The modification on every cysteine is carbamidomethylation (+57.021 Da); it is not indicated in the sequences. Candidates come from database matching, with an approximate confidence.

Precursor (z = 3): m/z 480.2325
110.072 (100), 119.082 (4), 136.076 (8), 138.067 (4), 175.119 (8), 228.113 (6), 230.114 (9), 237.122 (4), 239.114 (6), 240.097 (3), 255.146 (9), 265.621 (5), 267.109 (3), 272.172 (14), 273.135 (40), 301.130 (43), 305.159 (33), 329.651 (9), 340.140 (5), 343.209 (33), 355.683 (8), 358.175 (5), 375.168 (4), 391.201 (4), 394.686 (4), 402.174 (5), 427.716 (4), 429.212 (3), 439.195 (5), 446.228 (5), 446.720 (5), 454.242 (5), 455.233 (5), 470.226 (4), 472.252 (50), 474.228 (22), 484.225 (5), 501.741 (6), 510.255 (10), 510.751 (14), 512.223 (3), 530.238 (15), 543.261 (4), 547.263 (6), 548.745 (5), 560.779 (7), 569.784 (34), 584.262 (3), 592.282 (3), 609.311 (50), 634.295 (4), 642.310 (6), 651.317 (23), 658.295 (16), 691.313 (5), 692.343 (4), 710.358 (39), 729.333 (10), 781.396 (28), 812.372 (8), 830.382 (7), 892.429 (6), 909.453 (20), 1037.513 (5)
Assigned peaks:
- 175.119: y(1) +R
- 272.172: y(2) +P
- 343.209: y(3) +A
- 472.252: y(4) +E
- 609.311: y(5) +H
- 305.159: y(5)²⁺
- 710.358: y(6) +T
- 355.683: y(6)²⁺
- 781.396: y(7) +A
- 391.201: y(7)²⁺
- 909.453: y(8) +Q
- 455.233: y(8)²⁺
- 1037.513: y(9) +Q
- 569.784: y(10)²⁺ +T
- 651.317: y(11)²⁺ +Y
- 301.130: b(2) +HY
- 402.174: b(3) +T
- 530.238: b(4) +Q
- 265.621: b(4)²⁺
- 658.295: b(5) +Q
- 329.651: b(5)²⁺
- 729.333: b(6) +A
- 830.382: b(7) +T
- 484.225: b(8)²⁺ +H
- 548.745: b(9)²⁺ +E
- 584.262: b(10)²⁺ +A
- 255.146: y(2)-NH3
- 454.242: y(4)-H2O
- 228.113: y(4)-NH3²⁺
- 592.282: y(5)-NH3
- 692.343: y(6)-H2O
- 892.429: y(8)-NH3
- 446.228: y(8)-H2O²⁺
- 446.720: y(8)-NH3²⁺
- 510.255: y(9)-H2O²⁺
- 510.751: y(9)-NH3²⁺
- 560.779: y(10)-H2O²⁺
- 642.310: y(11)-H2O²⁺
- 512.223: b(4)-H2O
- 812.372: b(7)-H2O
- 273.135: a(2)
- 474.228: parent-H2O³⁺
- 230.114: int TQ
- 239.114: int TH
- 267.109: int HE
- 358.175: int TQQ
- 429.212: int TQQA
- 439.195: int ATHE
- 110.072: imm. H
- 136.076: imm. Y
Plausible peptides:
- HYTQQATHEAPR | firm, 99%
Modifications: none | Calculated mass: 1437.6749 Da | Precursor mass error: +0.5 ppm | Taxon: Homo sapiens | Neutral mass: 1437.676 Da | Residues whose order the peaks leave open: none

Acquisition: Taxon: Homo sapiens. Frag. method: HCD.